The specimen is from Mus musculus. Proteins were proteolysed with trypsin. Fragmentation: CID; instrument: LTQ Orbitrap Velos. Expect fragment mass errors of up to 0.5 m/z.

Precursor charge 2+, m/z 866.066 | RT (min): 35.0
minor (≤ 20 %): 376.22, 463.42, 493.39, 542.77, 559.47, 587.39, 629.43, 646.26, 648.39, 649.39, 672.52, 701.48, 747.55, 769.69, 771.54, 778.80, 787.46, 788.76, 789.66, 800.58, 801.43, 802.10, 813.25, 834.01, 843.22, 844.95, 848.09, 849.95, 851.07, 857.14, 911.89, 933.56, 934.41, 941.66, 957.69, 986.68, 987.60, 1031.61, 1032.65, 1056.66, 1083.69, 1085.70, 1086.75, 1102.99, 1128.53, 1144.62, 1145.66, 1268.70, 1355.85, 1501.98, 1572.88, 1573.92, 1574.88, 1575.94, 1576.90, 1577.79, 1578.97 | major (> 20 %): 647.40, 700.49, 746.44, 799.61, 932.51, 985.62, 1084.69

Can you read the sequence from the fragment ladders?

Precursor at m/z 866.066 and 2+, hence neutral mass 1730.117 Da.

In the y series, reading runs from the C-terminus and begins at water plus a proton (19.018):
y1 376.22: +357.20 = K(+229.16)
y2 463.42: +87.20 = S
y4 647.40: +183.98 = maybe A + L/I, or P + S; order not shown
y5 746.44: +99.04 = V
y6 932.51: +186.07 = W
y7 1031.61: +99.10 = V
y8 1144.62: +113.01 = L/I
Spacing between the final y ion and MH+: 586.50 = K(+229.16) with the terminal +229.16

b-ion ladder, read starting at the N-terminus, from a single proton (1.007):
b1 587.39: +586.38 = K(+229.16) with the terminal +229.16
b2 700.49: +113.10 = L/I
b3 799.61: +99.12 = V
b4 985.62: +186.01 = W
b5 1084.69: +99.07 = V
b7 1268.70: +184.01 = maybe A + L/I, or P + S; order not shown
b8 1355.85: +87.15 = S
What remains between the final b ion and the whole peptide (MH+, less water)? 357.26 = K(+229.16)

Putting the steps together: [+229.1629]-K[+229.1629]LVWV[184.01]SK[+229.1629]. This is not a full sequence. Mass does not tell L from I, so L stands for either.

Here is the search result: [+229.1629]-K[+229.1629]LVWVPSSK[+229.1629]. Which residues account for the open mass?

PS weighs 184.085, for the gap of 184.01.
Total: 1730.106 Da calculated, 1730.117 Da from the precursor.

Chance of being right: 99%
Ion assignments: y(4) = 647.40, b(5) = 1084.69, b(4) = 985.62, b(3) = 799.61, y(6) = 932.51, y(5) = 746.44, b(2) = 700.49, b(1) = 587.39, y(7) = 1031.61, y(8) = 1144.62, y(4) iso1 = 648.39, b(5) iso1 = 1085.70, a(5) = 1056.66, b(4) iso1 = 986.68, parent-18^2+ = 857.14, a(4) = 957.69, y(1) = 376.22, y(2) = 463.42, y(6) iso1 = 933.56, b(2) iso1 = 701.48, b(3) iso1 = 800.58, b(7) = 1268.70, a(1) = 559.47, a(3) = 771.54, b(8) = 1355.85, a(2) = 672.52, y(8) iso1 = 1145.66, y(4)-18 = 629.43, y(5) iso1 = 747.55, y(7) iso1 = 1032.65